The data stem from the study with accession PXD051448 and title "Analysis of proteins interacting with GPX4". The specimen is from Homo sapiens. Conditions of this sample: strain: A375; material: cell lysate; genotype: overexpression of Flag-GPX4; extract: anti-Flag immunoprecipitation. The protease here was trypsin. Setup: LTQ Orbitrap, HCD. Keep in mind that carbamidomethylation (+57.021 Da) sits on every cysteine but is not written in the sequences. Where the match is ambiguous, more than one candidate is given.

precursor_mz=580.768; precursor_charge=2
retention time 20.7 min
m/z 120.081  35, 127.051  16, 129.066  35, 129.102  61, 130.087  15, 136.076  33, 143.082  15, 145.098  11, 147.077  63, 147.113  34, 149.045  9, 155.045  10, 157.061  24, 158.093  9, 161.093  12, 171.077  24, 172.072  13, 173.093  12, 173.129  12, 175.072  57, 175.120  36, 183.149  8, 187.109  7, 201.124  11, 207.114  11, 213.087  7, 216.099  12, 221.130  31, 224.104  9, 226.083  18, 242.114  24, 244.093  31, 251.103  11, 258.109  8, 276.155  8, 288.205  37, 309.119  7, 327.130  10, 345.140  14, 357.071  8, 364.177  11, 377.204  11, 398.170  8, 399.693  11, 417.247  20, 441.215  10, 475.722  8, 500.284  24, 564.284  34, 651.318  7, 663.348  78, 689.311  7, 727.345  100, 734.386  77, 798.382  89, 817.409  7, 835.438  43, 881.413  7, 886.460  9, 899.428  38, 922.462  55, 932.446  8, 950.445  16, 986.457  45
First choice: SSSATYM[+15.9949]ELR (medium); SSSTAYM[+15.9949]ELR (very low)
What each peak is (top candidate): y1 +R = 175.120, y2 +L = 288.205, y3 +E = 417.247, y4 +M[+15.9949] = 564.284, y5 +Y = 727.345, y5(2+) = 364.177, y7 +AT = 899.428, y8 +S = 986.457, b2 +SS = 175.072, y1-17 = 158.093, y4-64 = 500.284, y5-64 = 663.348, y7-64 = 835.438, y7-18 = 881.413, y7-18(2+) = 441.215, y8-64 = 922.462, b2-18 = 157.061, b3-18 = 244.093, a2 = 147.077, imm(Y) = 136.076